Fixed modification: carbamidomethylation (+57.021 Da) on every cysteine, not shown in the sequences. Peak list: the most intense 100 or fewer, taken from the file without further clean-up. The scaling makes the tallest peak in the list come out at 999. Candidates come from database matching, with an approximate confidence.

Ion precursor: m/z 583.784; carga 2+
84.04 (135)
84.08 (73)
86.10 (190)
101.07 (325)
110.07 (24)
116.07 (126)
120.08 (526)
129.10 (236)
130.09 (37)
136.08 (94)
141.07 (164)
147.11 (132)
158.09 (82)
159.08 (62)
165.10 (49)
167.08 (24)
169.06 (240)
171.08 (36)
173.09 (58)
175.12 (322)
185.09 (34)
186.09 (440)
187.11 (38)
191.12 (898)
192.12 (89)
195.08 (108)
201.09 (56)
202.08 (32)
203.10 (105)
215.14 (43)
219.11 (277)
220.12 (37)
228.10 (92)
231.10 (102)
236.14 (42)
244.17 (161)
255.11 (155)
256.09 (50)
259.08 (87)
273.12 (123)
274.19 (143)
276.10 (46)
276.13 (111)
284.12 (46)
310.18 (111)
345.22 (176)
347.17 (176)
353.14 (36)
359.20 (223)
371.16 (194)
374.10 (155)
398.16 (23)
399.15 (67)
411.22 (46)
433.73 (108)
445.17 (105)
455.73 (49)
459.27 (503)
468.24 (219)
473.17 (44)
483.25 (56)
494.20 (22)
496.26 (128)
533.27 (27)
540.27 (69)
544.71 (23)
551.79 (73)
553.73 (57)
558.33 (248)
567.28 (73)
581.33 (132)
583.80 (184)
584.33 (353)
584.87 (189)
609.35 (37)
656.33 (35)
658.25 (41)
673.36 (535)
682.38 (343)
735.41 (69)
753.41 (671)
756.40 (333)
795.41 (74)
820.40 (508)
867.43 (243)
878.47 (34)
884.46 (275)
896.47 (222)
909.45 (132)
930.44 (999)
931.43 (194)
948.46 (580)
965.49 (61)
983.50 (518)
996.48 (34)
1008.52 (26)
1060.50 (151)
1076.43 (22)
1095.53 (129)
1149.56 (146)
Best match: AFQM[Oxidation]DVNAVR
P(correct): 99%
Modifications: oxidation on M4
Molecular formula: C49H79N15O16S
Theoretical neutral mass: 1165.5550 Da
Bonds covered: 9 of 9
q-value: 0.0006
Measured neutral mass: 1165.553 Da
Interpreted peaks:
m/z 175.12: y1
m/z 274.19: y2
m/z 345.22: y3
m/z 459.27: y4
m/z 558.33: y5
m/z 673.36: y6
m/z 820.40: y7
m/z 948.46: y8
m/z 1095.53: y9
m/z 219.11: b2
m/z 347.17: b3
m/z 494.20: b4
m/z 158.09: y1-NH3
m/z 656.33: y6-NH3
m/z 756.40: y7-CH4SO
m/z 884.46: y8-CH4SO
m/z 930.44: y8-H2O
m/z 931.43: y8-NH3
m/z 191.12: a2
m/z 551.79: p-CH4SO 2+
m/z 186.09: int. NA
m/z 276.10: int. QM[Oxidation]
m/z 276.13: int. FQ
m/z 84.04: imm. Q-NH3
m/z 101.07: imm. Q
m/z 120.08: imm. F
m/z 192.12: a2 iso1
m/z 220.12: b2 iso1

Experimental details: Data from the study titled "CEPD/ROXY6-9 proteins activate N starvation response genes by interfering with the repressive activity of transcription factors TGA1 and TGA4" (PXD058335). The analysed material came from Arabidopsis thaliana. The sample: strain: Col-0; material: root; treatment: biotin 150 µM, 1 h; extract: streptavidin pull-down of biotinylated proteins. Digestion: trypsin. MS/MS acquired on Q Exactive HF. The peak lists were processed by MaxQuant, which moves fragments of known charge to their 1+ m/z.